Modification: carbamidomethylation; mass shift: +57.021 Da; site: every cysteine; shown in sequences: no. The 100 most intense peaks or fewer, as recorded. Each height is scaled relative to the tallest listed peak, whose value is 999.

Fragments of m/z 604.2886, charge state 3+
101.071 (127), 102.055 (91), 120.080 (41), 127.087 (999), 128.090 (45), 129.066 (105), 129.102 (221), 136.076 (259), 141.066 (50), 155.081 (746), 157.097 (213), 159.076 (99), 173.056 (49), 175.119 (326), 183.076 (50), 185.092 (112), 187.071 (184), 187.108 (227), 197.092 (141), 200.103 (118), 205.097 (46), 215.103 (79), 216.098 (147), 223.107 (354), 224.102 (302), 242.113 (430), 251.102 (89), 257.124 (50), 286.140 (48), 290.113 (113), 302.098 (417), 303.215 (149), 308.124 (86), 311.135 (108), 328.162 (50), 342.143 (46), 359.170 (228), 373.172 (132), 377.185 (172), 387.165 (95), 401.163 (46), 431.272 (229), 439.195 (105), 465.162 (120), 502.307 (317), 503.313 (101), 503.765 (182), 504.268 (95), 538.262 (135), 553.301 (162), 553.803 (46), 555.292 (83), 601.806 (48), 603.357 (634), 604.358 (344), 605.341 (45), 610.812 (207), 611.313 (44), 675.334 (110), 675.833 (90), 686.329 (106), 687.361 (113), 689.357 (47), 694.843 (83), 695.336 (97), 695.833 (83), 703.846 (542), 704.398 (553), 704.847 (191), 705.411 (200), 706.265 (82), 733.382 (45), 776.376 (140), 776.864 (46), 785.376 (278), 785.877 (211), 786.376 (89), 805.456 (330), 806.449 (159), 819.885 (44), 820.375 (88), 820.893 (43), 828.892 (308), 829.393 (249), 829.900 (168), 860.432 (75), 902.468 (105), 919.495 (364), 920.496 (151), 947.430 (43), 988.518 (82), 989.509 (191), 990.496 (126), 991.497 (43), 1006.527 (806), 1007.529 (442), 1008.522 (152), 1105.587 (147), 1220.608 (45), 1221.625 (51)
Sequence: GPSYGEDVSNTTTAQKR
Estimated confidence: 0.99
Elemental formula: C74H119N23O30
Calculated mass: 1809.8493 Da
Precursor mass error: -3.0 ppm
Cleavages seen: 14 of 16
From protein: Protein PML (PML, P29590)
Location: 461-477
Taxon: Homo sapiens
Precursor neutral mass: 1809.844 Da
Order not fixed by the main ion series: G1-P2
Labelled peaks: 101.071 imm(Q) | 102.055 imm(E) | 127.087 a2 | 128.090 a2 isotope | 136.076 imm(Y) | 155.081 b2 | 157.097 PS-CO internal | 159.076 GE-CO internal | 175.119 y1 | 185.092 PS internal | 187.071 GE internal | 187.108 VS internal | 200.103 AQ internal | 215.103 DV internal | 216.098 NT internal | 223.107 SY-CO internal | 224.102 b3-H2O | 242.113 b3 | 251.102 SY internal | 290.113 SYG-H2O internal | 302.098 GED internal | 303.215 y2 | 308.124 SYG internal | 387.165 b4-H2O | 401.163 GEDV internal | 431.272 y3 | 465.162 YGED internal | 502.307 y4 | 503.313 y4 isotope | 503.765 y9^2 | 504.268 y9^2 isotope | 553.301 y10^2 | 553.803 y10^2 isotope | 601.806 y11-H2O^2 | 610.812 y11^2 | 611.313 y11^2 isotope | 675.334 y12^2 | 675.833 y12^2 isotope | 694.843 y13-H2O^2 | 695.336 y13-NH3^2 | 695.833 y13-NH3^2 isotope | 703.846 y13^2 | 704.398 y6 | 706.265 b7 | 776.376 y14-H2O^2 | 776.864 y14-NH3^2 | 785.376 y14^2 | 785.877 y14^2 isotope | 786.376 y14^2 2nd isotope | 805.456 y7 | 819.885 y15-H2O^2 | 820.375 y15-NH3^2 | 828.892 y15^2 | 829.393 y15^2 isotope | 829.900 y15^2 2nd isotope | 902.468 y8-NH3 | 919.495 y8 | 920.496 y8 isotope | 988.518 y9-H2O | 989.509 y9-NH3 | 1006.527 y9 | 1007.529 y9 isotope | 1105.587 y10 | 1220.608 y11

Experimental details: The specimen is from Homo sapiens. Digested with trypsin. Note that fragmentation was by HCD.